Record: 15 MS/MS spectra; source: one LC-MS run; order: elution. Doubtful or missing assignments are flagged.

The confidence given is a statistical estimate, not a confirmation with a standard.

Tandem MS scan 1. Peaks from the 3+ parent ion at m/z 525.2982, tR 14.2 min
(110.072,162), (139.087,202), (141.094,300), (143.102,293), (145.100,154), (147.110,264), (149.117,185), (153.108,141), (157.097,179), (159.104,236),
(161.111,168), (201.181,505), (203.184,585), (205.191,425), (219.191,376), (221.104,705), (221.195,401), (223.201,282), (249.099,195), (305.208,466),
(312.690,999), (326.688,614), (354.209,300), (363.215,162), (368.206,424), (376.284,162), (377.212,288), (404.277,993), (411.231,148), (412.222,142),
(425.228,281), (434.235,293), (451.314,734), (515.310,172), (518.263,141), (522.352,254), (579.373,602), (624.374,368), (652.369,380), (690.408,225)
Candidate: [iTRAQ8plex]-VE[Dehydrated]HTNQGAK[iTRAQ8plex], fairly confident
Explained peaks: 110.072 is immonium H, 221.104 is internal E[Dehydrated]H-CO, 249.099 is internal E[Dehydrated]H, 305.208 is tag ion, 326.688 is b3++, 368.206 is b4-H2O++, 376.284 is a1+, 377.212 is b4++, 404.277 is b1+, 425.228 is b5-H2O++, 434.235 is b5++, 451.314 is y1+, 515.310 is b2+, 518.263 is b7-NH3++, 522.352 is y2+, 579.373 is y3+, 624.374 is a3+, 652.369 is b3+, 690.408 is y4-NH3+

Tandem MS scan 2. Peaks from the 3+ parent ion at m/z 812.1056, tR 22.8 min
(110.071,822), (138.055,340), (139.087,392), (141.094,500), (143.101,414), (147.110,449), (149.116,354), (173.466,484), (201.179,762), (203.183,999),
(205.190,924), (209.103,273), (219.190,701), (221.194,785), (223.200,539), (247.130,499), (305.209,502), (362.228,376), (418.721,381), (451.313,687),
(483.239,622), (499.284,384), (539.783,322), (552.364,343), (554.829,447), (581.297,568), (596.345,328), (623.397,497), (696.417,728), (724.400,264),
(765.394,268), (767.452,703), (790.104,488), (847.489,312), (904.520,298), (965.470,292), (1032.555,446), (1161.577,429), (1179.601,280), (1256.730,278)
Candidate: [iTRAQ8plex]-GK[iTRAQ8plex]GEQM[Oxidation]WSHAGTSK[iTRAQ8plex] via the M+2 peak, leaning; else [iTRAQ8plex]-GK[iTRAQ8plex]GEQMW[Oxidation]SHAGTSK[iTRAQ8plex] via the M+2 peak, doubtful
These differ only in where the modification sits.
Explained peaks under the best match: 110.071 is immonium H, 305.209 is tag ion, 362.228 is b1+, 451.313 is y1+, 554.829 is b5++, 696.417 is y4+, 767.452 is y5+, 790.104 is precursor-CH4SO+++, 904.520 is y6+

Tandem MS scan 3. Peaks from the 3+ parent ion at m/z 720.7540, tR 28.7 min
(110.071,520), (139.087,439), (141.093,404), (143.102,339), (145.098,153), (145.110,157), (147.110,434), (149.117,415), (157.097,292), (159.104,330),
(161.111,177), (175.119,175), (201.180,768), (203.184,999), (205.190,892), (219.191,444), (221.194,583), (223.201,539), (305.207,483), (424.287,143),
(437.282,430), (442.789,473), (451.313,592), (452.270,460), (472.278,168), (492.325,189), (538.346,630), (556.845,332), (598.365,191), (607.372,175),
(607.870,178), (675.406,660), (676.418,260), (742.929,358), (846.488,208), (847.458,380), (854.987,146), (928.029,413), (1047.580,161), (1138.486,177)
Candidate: [iTRAQ8plex]-FK[iTRAQ8plex]VETVGDHSK[iTRAQ8plex] via the M+1 peak, confident
Explained peaks: 110.071 is immonium H, 424.287 is a1+, 442.789 is b2++, 451.313 is y1+, 492.325 is b3++, 538.346 is y2+, 556.845 is b4++, 598.365 is b5-H2O++, 607.372 is b5++, 607.870 is b5++ M+1, 675.406 is y3+, 676.418 is b7-H2O++, 742.929 is b8++, 847.458 is y5+, 854.987 is b10++, 1047.580 is y7+

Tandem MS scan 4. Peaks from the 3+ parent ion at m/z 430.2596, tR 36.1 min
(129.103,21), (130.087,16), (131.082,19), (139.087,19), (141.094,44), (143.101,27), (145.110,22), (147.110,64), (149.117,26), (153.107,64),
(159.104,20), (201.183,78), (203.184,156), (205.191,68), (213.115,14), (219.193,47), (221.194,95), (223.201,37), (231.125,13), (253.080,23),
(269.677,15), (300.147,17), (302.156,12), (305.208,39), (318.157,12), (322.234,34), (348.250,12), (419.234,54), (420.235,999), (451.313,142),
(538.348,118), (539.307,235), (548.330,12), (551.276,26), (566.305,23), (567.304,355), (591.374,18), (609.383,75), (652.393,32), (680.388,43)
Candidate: unknown

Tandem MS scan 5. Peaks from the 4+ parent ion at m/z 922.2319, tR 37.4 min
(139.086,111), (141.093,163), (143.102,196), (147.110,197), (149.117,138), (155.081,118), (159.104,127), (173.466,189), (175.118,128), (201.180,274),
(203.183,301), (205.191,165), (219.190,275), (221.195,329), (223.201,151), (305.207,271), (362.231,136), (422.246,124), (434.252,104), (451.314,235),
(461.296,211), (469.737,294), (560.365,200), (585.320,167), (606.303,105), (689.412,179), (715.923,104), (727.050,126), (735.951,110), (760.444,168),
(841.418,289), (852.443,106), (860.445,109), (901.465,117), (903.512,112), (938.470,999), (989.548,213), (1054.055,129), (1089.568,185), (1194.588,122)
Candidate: [iTRAQ8plex]-GVVEATQPDK[iTRAQ8plex]QC[Carbamidomethyl]GQAVAAAGAQPPASQGPER via the M+2 peak, fairly confident
Explained peaks: 155.081 is internal GP, 175.118 is y1+, 362.231 is b1+, 461.296 is b2+, 469.737 is y9++, 560.365 is b3+, 689.412 is b4+, 760.444 is b5+, 841.418 is y8+, 938.470 is y9+, 989.548 is b7+, 1054.055 is b14++, 1089.568 is b15++, 1194.588 is y12+

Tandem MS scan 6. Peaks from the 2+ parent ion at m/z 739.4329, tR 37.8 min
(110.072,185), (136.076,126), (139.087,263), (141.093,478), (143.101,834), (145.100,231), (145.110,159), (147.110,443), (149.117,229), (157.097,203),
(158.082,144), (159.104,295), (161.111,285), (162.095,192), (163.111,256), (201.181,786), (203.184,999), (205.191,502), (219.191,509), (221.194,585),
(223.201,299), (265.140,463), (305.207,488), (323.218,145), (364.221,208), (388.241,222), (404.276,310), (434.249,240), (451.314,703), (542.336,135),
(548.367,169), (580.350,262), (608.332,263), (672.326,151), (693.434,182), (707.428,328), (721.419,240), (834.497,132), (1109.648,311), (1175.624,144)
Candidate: [iTRAQ8plex]-M[Oxidation]GYIIEK[iTRAQ8plex], tentative
Explained peaks: 136.076 is immonium Y, 451.314 is y1+, 580.350 is y2+, 608.332 is b3-CH4SO+, 672.326 is b3+, 693.434 is y3+, 707.428 is precursor-CH4SO++, 721.419 is b4-CH4SO+, 834.497 is b5-CH4SO+

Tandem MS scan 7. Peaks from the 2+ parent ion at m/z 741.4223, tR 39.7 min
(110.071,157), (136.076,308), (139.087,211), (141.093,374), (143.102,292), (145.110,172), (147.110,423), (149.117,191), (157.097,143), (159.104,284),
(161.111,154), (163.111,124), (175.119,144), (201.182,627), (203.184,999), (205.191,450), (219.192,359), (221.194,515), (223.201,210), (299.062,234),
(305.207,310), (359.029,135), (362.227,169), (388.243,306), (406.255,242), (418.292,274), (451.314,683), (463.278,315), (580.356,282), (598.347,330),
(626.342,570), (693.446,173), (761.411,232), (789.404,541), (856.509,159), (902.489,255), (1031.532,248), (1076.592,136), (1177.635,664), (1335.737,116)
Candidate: [iTRAQ8plex]-TGYYLEK[iTRAQ8plex], confident
Explained peaks: 136.076 is immonium Y, 406.255 is b1+, 451.314 is y1+, 463.278 is b2+, 580.356 is y2+, 598.347 is a3+, 626.342 is b3+, 693.446 is y3+, 761.411 is a4+, 789.404 is b4+, 856.509 is y4+, 902.489 is b5+, 1031.532 is b6+, 1076.592 is y6+

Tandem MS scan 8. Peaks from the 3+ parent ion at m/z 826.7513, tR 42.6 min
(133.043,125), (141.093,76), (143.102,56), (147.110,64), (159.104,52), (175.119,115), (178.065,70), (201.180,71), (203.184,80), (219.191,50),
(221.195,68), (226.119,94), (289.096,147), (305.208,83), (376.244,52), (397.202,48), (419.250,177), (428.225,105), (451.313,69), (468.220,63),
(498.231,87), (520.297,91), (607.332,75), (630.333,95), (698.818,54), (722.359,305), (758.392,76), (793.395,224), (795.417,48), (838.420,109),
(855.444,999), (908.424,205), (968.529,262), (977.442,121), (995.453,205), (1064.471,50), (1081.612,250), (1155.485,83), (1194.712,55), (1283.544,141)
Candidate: [iTRAQ8plex]-NTSDAN[Deamidated]SC[Carbamidomethyl]QIIIPQNQVNR via the M+1 peak, fairly confident
Explained peaks: 133.043 is immonium C(cam), 175.119 is y1+, 226.119 is internal PQ, 289.096 is internal C[Carbamidomethyl]Q, 419.250 is b1+, 428.225 is y7++, 468.220 is internal PQNQ, 520.297 is b2+, 607.332 is b3+, 630.333 is y5+, 722.359 is b4+, 758.392 is y6+, 793.395 is b5+, 838.420 is y7-NH3+, 855.444 is y7+, 908.424 is b6+, 968.529 is y8+, 977.442 is b7-H2O+, 995.453 is b7+, 1081.612 is y9+, 1155.485 is b8+, 1194.712 is y10+, 1283.544 is b9+

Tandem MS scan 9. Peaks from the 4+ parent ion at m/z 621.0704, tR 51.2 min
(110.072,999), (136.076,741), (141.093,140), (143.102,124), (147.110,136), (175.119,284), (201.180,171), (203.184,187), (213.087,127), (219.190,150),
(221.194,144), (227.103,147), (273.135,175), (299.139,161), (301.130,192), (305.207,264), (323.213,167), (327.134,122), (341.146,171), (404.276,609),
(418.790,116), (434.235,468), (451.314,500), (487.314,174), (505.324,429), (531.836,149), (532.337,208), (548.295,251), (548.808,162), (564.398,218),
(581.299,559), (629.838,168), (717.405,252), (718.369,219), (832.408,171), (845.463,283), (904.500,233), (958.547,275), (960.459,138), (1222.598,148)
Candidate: [iTRAQ8plex]-VTPDQLHYYVQNHFTSAR via the M+1 peak, confident
Explained peaks: 110.072 is immonium H, 136.076 is immonium Y, 175.119 is y1+, 213.087 is internal PD, 273.135 is internal HY-CO, 299.139 is internal YY-CO, 301.130 is internal HY, 327.134 is internal YY, 341.146 is internal PDQ, 404.276 is b1+, 434.235 is y4+, 487.314 is b2-H2O+, 505.324 is b2+, 581.299 is y5+, 629.838 is b8++, 717.405 is b4+, 718.369 is y6+, 832.408 is y7+, 845.463 is b5+, 958.547 is b6+, 960.459 is y8+, 1222.598 is y10+

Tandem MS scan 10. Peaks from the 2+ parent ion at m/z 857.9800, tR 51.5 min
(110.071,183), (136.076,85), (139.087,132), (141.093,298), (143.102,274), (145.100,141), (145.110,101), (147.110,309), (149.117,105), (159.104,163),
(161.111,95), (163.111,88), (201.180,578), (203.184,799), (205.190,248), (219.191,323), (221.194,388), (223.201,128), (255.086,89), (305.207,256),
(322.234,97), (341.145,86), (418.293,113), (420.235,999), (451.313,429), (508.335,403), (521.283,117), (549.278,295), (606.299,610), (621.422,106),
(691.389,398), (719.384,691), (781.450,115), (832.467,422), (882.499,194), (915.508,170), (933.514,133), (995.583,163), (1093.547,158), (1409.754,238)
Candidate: [iTRAQ8plex]-DEGILTC[Carbamidomethyl]IGK[iTRAQ8plex] via the M+1 peak, confident
Explained peaks: 420.235 is b1+, 451.313 is y1+, 508.335 is y2+, 521.283 is a2+, 549.278 is b2+, 606.299 is b3+, 621.422 is y3+, 691.389 is a4+, 719.384 is b4+, 781.450 is y4+, 832.467 is b5+, 882.499 is y5+, 915.508 is b6-H2O+, 933.514 is b6+, 995.583 is y6+, 1093.547 is b7+

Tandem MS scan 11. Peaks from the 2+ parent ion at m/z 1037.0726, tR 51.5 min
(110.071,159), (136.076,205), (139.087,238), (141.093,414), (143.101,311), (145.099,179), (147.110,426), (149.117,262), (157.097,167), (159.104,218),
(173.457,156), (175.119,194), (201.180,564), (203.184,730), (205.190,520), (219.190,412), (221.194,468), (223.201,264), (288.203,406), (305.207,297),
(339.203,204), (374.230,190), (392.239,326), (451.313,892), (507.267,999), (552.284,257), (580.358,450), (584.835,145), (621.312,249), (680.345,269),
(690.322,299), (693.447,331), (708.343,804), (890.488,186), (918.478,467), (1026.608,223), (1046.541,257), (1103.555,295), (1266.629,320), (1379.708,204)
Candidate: [iTRAQ8plex]-SN[Deamidated]GGSPIQGYIIEK[iTRAQ8plex] via the M+1 peak, tentative
Explained peaks: 136.076 is immonium Y, 339.203 is internal PIQ, 392.239 is b1+, 451.313 is y1+, 507.267 is b2+, 580.358 is y2+, 621.312 is b4+, 680.345 is a5+, 690.322 is b5-H2O+, 693.447 is y3+, 708.343 is b5+, 890.488 is a7+, 918.478 is b7+, 1026.608 is y6+, 1046.541 is b8+, 1103.555 is b9+, 1266.629 is b10+, 1379.708 is b11+

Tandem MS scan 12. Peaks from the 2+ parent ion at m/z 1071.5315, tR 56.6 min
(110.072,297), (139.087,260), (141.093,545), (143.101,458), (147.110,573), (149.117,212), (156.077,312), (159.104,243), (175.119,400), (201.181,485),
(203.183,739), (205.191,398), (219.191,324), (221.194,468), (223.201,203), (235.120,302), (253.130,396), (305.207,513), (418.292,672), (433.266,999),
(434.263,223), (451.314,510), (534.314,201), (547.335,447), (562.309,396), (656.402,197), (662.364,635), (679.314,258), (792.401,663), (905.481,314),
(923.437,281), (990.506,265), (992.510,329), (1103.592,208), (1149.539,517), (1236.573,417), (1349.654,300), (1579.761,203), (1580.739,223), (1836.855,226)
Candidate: [iTRAQ8plex]-QETELSPEMISSGSWR via the M+1 peak, confident
Explained peaks: 175.119 is y1+, 433.266 is b1+, 534.314 is a2+, 562.309 is b2+, 679.314 is y6+, 792.401 is b4+, 905.481 is b5+, 923.437 is y8+, 992.510 is b6+, 1149.539 is y10+, 1236.573 is y11+, 1349.654 is b9+, 1579.761 is y14+

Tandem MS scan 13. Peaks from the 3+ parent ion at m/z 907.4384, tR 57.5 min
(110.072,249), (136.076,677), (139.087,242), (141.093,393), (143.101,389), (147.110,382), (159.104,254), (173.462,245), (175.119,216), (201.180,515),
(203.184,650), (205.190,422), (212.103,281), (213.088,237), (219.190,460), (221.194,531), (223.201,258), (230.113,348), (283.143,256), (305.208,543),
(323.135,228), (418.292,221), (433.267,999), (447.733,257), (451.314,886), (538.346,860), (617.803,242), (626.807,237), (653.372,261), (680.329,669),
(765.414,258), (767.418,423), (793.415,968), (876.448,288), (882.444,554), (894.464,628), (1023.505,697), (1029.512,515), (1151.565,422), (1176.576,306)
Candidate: [iTRAQ8plex]-QSC[Carbamidomethyl]ITEQTQYFFDNDSK[iTRAQ8plex] via the M+1 peak, fairly confident
Explained peaks: 136.076 is immonium Y, 212.103 is internal QT-H2O, 230.113 is internal QT, 305.208 is tag ion, 433.267 is b1+, 451.314 is y1+, 538.346 is y2+, 653.372 is y3+, 680.329 is b3+, 765.414 is a4+, 767.418 is y4+, 793.415 is b4+, 876.448 is b5-H2O+, 882.444 is y5+, 894.464 is b5+, 1023.505 is b6+, 1029.512 is y6+, 1151.565 is b7+, 1176.576 is y7+

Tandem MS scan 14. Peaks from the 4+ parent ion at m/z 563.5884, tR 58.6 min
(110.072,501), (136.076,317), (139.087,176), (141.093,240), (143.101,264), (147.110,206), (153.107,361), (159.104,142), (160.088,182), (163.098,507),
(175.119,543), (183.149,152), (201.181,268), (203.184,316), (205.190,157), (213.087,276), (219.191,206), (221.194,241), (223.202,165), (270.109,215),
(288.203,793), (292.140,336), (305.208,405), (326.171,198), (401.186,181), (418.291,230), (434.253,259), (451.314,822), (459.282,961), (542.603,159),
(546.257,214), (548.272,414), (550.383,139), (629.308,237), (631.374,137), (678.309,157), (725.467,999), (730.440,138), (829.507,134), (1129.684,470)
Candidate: [iTRAQ8plex]-PGPAGPDLLPGHIPIQVIR, leaning
Explained peaks: 110.072 is immonium H, 175.119 is y1+, 270.109 is internal GPD, 288.203 is y2+, 292.140 is internal PGH, 326.171 is internal PDL, 725.467 is y6+, 1129.684 is y10+

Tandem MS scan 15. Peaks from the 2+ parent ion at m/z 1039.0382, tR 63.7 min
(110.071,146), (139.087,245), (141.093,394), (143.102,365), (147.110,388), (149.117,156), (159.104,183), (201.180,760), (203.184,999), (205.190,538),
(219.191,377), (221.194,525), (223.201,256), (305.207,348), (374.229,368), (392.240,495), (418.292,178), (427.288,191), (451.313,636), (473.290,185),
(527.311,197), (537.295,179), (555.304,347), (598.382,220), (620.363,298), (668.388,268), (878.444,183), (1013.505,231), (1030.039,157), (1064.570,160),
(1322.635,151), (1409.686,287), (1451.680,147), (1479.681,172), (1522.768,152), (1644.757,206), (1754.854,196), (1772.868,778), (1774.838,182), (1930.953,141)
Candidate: [iTRAQ8plex]-SYLSEEMIAEFK[iTRAQ8plex] and a sodium ion in place of a proton (+21.982 Da), position not fixed by the fragments, fairly confident
Explained peaks: 392.240 is b1+, 451.313 is y1+, 527.311 is a2+, 537.295 is b2-H2O+, 555.304 is b2+, 598.382 is y2+, 668.388 is b3+, 1013.505 is b6+, 1030.039 is precursor-H2O++, 1064.570 is y6+, 1322.635 is y8+, 1409.686 is y9+, 1451.680 is a10+, 1479.681 is b10+, 1522.768 is y10+

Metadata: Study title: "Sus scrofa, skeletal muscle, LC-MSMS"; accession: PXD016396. The sample derives from Sus scrofa domesticus. Muscle lysed in SDS/urea buffer with PMSF, reduced with TCEP, alkylated with iodoacetamide, trypsin digested, iTRAQ 8-plex labelled, pooled and fractionated; nano-LC-MS/MS on an Orbitrap instrument. Cleavage enzyme: trypsin. The spectra come from Orbitrap Fusion, and fragmentation was by HCD.